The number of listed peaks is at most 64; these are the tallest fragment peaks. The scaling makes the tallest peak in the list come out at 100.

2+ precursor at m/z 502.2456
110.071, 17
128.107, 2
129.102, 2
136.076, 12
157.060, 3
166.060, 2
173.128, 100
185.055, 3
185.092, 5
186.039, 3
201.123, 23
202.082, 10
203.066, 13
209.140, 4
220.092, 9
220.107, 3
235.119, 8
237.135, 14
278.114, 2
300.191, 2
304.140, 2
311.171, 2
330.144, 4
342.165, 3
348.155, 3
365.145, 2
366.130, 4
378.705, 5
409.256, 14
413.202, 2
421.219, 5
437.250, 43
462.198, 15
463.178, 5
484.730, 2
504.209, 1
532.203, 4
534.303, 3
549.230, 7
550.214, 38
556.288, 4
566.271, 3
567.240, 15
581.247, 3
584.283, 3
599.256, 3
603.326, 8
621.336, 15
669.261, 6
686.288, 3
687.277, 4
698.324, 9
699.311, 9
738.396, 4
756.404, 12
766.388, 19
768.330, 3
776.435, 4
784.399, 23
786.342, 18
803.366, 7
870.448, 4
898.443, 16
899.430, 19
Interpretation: SIVHPSYNS
Certainty: 99%
Formula: C44H66N12O15
Explained intensity: 85%
Cleavages seen: 7 of 8
Marked peaks: 110.071 [H immonium], 136.076 [Y immonium], 173.128 [a2], 185.092 [int PS], 201.123 [b2], 202.082 [y2-H2O], 203.066 [y2-NH3], 209.140 [int VH-CO], 220.092 [y2], 235.119 [int HP], 237.135 [int VH], 278.114 [int YN], 300.191 [b3], 311.171 [b6^2+], 330.144 [int PSY-H2O], 348.155 [int PSY], 365.145 [y3-H2O], 366.130 [y3-NH3], 409.256 [a4], 421.219 [int VHPS], 437.250 [b4], 462.198 [int PSYN], 534.303 [b5], 549.230 [y5-H2O], 550.214 [y5-NH3], 567.240 [y5], 603.326 [b6-H2O], 621.336 [b6], 686.288 [y6-H2O], 687.277 [y6-NH3], 756.404 [a7], 766.388 [b7-H2O], 784.399 [b7], 786.342 [y7-NH3], 803.366 [y7], 870.448 [a8], 898.443 [b8], 899.430 [y8-NH3]

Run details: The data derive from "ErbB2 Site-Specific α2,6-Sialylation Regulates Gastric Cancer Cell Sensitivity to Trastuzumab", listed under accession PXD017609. Species of origin: Homo sapiens. Recorded for this sample: material: ErbB2 immunoprecipitate, gel band. Digestion: trypsin. Mass spectrometer: Orbitrap Fusion. Fragmentation method: HCD.